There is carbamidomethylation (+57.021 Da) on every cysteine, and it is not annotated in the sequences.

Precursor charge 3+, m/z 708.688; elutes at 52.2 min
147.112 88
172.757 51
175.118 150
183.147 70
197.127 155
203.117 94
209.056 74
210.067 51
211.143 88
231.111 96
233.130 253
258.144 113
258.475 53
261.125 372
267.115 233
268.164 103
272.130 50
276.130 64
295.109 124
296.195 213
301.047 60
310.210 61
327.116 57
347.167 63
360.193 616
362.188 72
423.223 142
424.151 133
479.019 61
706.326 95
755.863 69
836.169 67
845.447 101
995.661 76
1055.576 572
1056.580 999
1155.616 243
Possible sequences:
  M(ox)FEFQAAKPGTHQIVFEK | 90%
Mods: oxidation on M1
Explained intensity: 20%
Protein: Proteinase inhibitor I42 chagasin domain-containing protein (NITMOv2_4487, A0A0K2GIU6)
Protein positions: 73-90
Protein's organism: Nitrospira moscoviensis
Neutral mass: 2123.042 Da
Marked peaks: 147.11 = y(1), 423.22 = y(3), 1155.62 = y(10), 295.11 = b(2), 424.15 = b(3), 258.14 = y(2)-H2O, 231.11 = b(2)-CH4SO, 267.12 = a(2)

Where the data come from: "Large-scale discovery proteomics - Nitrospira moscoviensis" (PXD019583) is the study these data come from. The sample was prepared from Nitrospira moscoviensis. Sample details: run type: fraction series; strain: M-1; genome: NZ_CP011801.1; material: cells; medium: NOB mineral salts medium with nitrite; setting: membrane bioreactor, steady state; extract: soluble protein fraction, high pH reversed-phase fractionated; fraction: high pH fraction 6. The enzyme used for digestion was trypsin. Instrument = Q Exactive.